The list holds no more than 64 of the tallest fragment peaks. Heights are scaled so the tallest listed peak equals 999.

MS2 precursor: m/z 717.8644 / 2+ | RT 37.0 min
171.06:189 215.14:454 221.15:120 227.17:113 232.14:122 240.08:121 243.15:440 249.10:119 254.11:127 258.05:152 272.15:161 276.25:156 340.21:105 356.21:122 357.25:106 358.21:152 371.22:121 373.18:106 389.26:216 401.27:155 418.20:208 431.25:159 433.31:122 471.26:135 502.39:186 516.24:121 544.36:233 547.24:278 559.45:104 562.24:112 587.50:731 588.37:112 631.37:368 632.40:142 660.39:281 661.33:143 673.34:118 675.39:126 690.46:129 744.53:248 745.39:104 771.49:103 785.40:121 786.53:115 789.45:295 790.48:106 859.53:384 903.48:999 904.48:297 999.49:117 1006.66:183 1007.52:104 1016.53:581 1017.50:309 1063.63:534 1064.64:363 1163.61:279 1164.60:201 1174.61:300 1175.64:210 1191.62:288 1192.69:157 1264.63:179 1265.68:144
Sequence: VATFLNELEGEGR, firm, 99%
Modified residues: none | Calculated mass: 1433.7151 Da | Precursor error: -0.6 ppm | Backbone bonds with an ion: 9 of 12 | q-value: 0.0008 | Order not shown by the fragments: V1-A2, G10-E11, G12-R13
Annotated peaks: 232.14 is y2, 418.20 is y4, 547.24 is y5, 660.39 is y6, 789.45 is y7, 903.48 is y8, 1016.53 is y9, 1163.61 is y10, 1264.63 is y11, 171.06 is b2, 272.15 is b3, 215.14 is y2-NH3, 254.11 is b3-H2O, 401.27 is b4-H2O, 999.49 is b9-H2O or y9-NH3, 661.33 is y6 13C, 790.48 is y7 13C, 904.48 is y8 13C, 1164.60 is y10 13C, 1265.68 is y11 13C

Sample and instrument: Recorded for this sample: organism: enrichment culture (Acetobacterium wieringae and Comamonas sp.); material: cells; medium: H2/bicarbonate minimal medium; treatment: isoprene; time: 10 days. The digesting enzyme was trypsin. Note that the data were acquired on Orbitrap Fusion Lumos with HCD fragmentation. Low-resolution MS/MS; allow 0.5 m/z on fragment masses.